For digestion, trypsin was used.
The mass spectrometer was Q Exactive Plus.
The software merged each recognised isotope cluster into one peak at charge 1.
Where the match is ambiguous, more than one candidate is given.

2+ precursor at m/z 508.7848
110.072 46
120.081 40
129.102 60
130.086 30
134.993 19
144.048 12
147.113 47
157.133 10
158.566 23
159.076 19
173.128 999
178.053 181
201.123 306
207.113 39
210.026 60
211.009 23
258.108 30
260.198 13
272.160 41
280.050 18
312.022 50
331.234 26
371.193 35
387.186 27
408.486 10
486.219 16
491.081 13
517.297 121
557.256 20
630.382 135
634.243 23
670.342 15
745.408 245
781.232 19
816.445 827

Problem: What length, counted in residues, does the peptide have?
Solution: A total of 10 residues.

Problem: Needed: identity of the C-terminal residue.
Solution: Lysine, written K.

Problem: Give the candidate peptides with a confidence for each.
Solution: SLADIGEALK, probability 0.99

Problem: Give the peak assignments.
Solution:
mz,ion
129.102,y1-H2O
130.086,y1-NH3
147.113,y1
173.128,a2
201.123,b2
258.108,int. GEA
260.198,y2
272.160,b3
331.234,y3
371.193,int. IGEA
387.186,b4
517.297,y5
630.382,y6
745.408,y7
816.445,y8

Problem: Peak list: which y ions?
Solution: y1, y2, y3, y5, y6, y7 and y8.

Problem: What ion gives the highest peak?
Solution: At m/z 173.128: a2, corresponding to the first 2 residues (SL), charge 1+, minus CO.

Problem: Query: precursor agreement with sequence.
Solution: The deviation from the calculated m/z of 508.7848 is +0.1 ppm.